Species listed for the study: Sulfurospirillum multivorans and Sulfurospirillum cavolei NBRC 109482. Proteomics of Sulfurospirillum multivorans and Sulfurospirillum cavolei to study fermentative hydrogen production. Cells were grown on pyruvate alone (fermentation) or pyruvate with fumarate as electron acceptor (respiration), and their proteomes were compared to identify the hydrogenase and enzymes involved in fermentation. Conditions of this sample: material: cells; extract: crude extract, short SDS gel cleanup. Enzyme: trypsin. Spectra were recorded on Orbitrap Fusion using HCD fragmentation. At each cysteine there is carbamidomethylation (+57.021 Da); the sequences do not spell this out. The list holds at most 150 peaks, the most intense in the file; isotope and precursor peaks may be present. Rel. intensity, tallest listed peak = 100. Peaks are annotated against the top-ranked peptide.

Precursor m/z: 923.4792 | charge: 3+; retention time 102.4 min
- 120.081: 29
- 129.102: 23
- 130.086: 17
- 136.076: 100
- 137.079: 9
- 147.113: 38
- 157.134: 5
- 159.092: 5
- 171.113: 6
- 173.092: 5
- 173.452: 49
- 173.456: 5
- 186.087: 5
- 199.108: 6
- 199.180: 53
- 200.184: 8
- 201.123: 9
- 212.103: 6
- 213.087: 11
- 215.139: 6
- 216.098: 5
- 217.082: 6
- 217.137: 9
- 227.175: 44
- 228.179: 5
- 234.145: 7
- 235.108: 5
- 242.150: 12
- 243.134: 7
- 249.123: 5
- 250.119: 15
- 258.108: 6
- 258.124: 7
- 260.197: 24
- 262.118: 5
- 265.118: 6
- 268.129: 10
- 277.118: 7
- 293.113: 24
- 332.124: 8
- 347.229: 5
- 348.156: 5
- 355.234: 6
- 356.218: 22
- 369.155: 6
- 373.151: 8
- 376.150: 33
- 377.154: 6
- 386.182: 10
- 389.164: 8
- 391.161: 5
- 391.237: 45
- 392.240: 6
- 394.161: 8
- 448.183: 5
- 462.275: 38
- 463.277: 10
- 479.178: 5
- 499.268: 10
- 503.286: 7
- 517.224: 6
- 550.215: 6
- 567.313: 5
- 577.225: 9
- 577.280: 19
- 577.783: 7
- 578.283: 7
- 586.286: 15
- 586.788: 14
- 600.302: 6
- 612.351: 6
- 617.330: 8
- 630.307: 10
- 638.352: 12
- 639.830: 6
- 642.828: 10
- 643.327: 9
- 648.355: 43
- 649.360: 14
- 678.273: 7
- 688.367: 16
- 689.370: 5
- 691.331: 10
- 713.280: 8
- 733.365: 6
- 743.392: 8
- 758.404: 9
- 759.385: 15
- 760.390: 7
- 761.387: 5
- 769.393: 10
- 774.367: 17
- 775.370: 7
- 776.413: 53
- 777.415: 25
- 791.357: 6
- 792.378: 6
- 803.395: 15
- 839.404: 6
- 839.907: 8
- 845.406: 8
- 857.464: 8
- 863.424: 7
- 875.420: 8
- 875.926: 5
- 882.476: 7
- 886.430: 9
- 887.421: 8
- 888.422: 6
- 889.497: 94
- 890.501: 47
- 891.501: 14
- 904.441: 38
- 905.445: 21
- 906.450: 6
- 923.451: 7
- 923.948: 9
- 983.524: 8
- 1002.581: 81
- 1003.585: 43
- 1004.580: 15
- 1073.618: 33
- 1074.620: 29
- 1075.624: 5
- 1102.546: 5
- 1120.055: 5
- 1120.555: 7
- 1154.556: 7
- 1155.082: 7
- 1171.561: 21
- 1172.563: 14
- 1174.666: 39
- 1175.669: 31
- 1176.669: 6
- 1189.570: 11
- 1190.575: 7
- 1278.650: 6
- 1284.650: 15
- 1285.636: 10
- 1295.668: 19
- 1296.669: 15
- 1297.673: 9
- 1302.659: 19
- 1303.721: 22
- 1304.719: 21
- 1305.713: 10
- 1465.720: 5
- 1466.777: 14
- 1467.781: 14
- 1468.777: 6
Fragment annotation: 147.113 (y1+) | 260.197 (y2+) | 391.237 (y3+) | 462.275 (y4+) | 648.355 (y5+) | 776.413 (y6+) | 889.497 (y7+) | 1002.581 (y8+) | 1073.618 (y9+) | 1174.666 (y10+) | 1466.777 (y12+) | 983.524 (y17++) | 227.175 (b2+) | 356.218 (b3+) | 503.286 (b4+) | 617.330 (b5+) | 688.367 (b6+) | 803.395 (b7+) | 904.441 (b8+) | 1102.546 (b10+) | 1189.570 (b11+) | 1302.659 (b12+) | 1465.720 (b13+) | 129.102 (y1-H2O+) | 130.086 (y1-NH3+) | 759.385 (y6-NH3+) | 600.302 (b5-NH3+) | 886.430 (b8-H2O+) | 887.421 (b8-NH3+) | 1171.561 (b11-H2O+) | 1284.650 (b12-H2O+) | 1285.636 (b12-NH3+) | 199.180 (a2+) | 171.113 (int TP-CO) | 173.092 (int TA) | 186.087 (int NA) | 199.108 (int TP) | 201.123 (int SL) | 215.139 (int IE-CO) | 217.082 (int DT) | 242.150 (int IQ) | 243.134 (int IE) | 249.123 (int EF-CO) | 258.124 (int WA) | 262.118 (int FN) | 265.118 (int YE-CO) | 277.118 (int EF) | 293.113 (int YE) | 355.234 (int IIQ) | 373.151 (int EFN-H2O) | 376.150 (int YET-H2O) | 386.182 (int QWA) | 389.164 (int WAM) | 391.161 (int EFN) | 394.161 (int YET) | 448.183 (int FNAD) | 499.268 (int IQWA) | 517.224 (int QWAM) | 691.331 (int PTSLYE) | 120.081 (imm. F) | 136.076 (imm. Y) | 159.092 (imm. W) | 137.079 (imm. Y M+1) | 200.184 (a2+ M+1) | 228.179 (b2+ M+1) | 377.154 (int YET-H2O M+1) | 392.240 (y3+ M+1) | 463.277 (y4+ M+1) | 649.360 (y5+ M+1) | 689.370 (b6+ M+1) | 760.390 (y6-NH3+ M+1) | 761.387 (y6-NH3+ M+2) | 777.415 (y6+ M+1) | 888.422 (b8-NH3+ M+1) | 890.501 (y7+ M+1) | 891.501 (y7+ M+2) | 905.445 (b8+ M+1) | 906.450 (b8+ M+2) | 1003.585 (y8+ M+1) | 1004.580 (y8+ M+2) | 1074.620 (y9+ M+1) | 1075.624 (y9+ M+2) | 1172.563 (b11-H2O+ M+1) | 1175.669 (y10+ M+1) | 1176.669 (y10+ M+2) | 1190.575 (b11+ M+1) | 1467.781 (y12+ M+1) | 1468.777 (y12+ M+2)
Leading candidate: LIEFNADTPTSLYETAIIQWAMLK
Chance of being right: 0.99
Mods: none
Chemical formula: C128H198N28O38S
Error: +0.5 ppm
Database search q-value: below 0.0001
Precursor neutral mass: 2767.416 Da